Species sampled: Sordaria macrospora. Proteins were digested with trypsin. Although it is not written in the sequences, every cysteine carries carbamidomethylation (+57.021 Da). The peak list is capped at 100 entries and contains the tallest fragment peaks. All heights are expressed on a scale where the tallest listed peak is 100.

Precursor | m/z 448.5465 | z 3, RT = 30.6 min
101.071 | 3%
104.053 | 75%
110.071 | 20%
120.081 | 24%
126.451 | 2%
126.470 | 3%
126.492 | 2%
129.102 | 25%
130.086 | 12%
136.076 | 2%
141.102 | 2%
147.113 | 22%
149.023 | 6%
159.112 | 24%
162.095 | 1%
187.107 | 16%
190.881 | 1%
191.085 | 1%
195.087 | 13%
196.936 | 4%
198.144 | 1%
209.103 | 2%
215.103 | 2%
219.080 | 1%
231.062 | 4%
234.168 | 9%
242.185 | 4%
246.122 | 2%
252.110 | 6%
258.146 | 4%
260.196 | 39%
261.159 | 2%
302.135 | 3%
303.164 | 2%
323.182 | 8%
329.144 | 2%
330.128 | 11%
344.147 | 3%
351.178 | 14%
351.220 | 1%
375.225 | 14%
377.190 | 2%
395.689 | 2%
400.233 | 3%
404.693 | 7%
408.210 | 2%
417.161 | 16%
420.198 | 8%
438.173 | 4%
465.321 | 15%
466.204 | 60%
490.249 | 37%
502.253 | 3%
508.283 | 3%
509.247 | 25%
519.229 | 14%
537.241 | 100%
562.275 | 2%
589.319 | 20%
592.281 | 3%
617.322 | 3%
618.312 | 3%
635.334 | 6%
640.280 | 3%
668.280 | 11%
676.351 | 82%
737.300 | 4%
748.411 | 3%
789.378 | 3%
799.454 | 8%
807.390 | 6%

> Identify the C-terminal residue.
K (lysine).

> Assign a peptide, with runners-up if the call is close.
- HGGVDAMSVDDLK | very high, 99%

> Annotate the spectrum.
104.053 -> immonium M; 110.071 -> immonium H; 129.102 -> y(1)-H2O; 130.086 -> y(1)-NH3; 147.113 -> y(1); 159.112 -> internal SV-CO; 187.107 -> internal SV; 191.085 -> internal MS-CO; 195.087 -> b(2); 215.103 -> internal VD; 219.080 -> internal MS; 231.062 -> internal DD; 242.185 -> y(2)-H2O; 252.110 -> b(3); 260.196 -> y(2); 302.135 -> internal SVD; 323.182 -> a(4); 329.144 -> internal GGVD; 330.128 -> internal VDD; 344.147 -> internal DDL; 351.178 -> b(4); 375.225 -> y(3); 395.689 -> y(7)-NH3²⁺; 417.161 -> internal SVDD; 466.204 -> b(5); 490.249 -> y(4); 509.247 -> a(6); 519.229 -> b(6)-H2O; 537.241 -> b(6); 589.319 -> y(5); 668.280 -> b(7); 676.351 -> y(6); 737.300 -> b(8)-H2O; 789.378 -> y(7)-H2O; 807.390 -> y(7)